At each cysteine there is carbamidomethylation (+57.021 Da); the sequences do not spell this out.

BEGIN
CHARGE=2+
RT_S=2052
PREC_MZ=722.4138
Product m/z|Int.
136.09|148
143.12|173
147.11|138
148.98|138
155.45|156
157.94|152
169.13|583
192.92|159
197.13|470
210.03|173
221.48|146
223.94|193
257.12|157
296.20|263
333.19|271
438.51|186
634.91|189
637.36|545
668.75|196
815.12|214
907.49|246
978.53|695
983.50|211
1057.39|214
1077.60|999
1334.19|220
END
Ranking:
  GLPVVAFENIEKK, probability 0.90
Formula: C67H110N16O19
Monoisotopic mass: 1442.8133 Da
Mass error: -0.2 ppm
Explained intensity: 42%
Bond coverage: 5 of 12
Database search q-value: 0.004
Protein: Acyl-(Acyl carrier protein)-like protein (Fjoh_0320, A5FN71)
Protein's organism: Flavobacterium johnsoniae
Residues whose order the peaks leave open: G1-L2, P3-V4, F7-K12
Peaks accounted for: 143.12 -> a2, 147.11 -> y1, 296.20 -> int. PVV, 637.36 -> y11++, 907.49 -> y7, 978.53 -> y8, 1077.60 -> y9

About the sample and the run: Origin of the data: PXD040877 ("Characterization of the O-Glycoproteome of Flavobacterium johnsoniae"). The sample is from Flavobacterium johnsoniae UW101. The sample: strain: UW101; extract: SDS-PAGE gel bands, trypsin digest. Digested with trypsin. Run on Orbitrap Fusion Lumos.